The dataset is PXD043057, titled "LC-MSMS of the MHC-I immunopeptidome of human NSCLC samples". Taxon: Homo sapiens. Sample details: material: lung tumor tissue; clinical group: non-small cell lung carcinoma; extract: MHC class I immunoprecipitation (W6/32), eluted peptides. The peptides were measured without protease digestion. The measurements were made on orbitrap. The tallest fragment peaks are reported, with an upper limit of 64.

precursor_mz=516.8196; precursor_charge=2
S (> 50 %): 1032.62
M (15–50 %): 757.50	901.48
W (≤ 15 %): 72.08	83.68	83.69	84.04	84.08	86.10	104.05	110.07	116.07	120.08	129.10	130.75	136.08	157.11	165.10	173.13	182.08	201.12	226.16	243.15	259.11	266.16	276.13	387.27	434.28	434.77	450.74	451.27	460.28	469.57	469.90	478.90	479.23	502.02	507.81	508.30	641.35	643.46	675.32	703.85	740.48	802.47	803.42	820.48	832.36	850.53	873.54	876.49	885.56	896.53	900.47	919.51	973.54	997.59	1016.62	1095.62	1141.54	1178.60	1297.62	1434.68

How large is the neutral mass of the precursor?
By the relation M = (m/z − 1.00728) × 2, M is 1031.625 Da.

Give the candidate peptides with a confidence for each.
1) FQNKKRVL (confidence 99%)

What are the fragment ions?
72.08 = immonium V; 84.04 = immonium Q-NH3; 84.08 = immonium K-NH3; 86.10 = immonium L/I; 120.08 = immonium F; 259.11 = b(2)-NH3; 276.13 = b(2); 387.27 = y(3); 434.77 = y(7)-NH3^2+; 451.27 = b(7)^2+; 507.81 = p-H2O^2+; 508.30 = p-NH3^2+; 643.46 = y(5); 740.48 = y(6)-NH3; 757.50 = y(6); 802.47 = b(6); 885.56 = y(7)

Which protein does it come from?
Small ribosomal subunit protein uS17 (RPS11, P62280), residues 17 to 24.

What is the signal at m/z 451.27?
Ion: b(7)^2+. m/z: 451.27. Corresponds to the first 7 residues (FQNKKRV), charge 2+.

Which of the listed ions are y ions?
y3, y5, y6 and y7.

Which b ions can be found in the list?
b2, b6 and b7.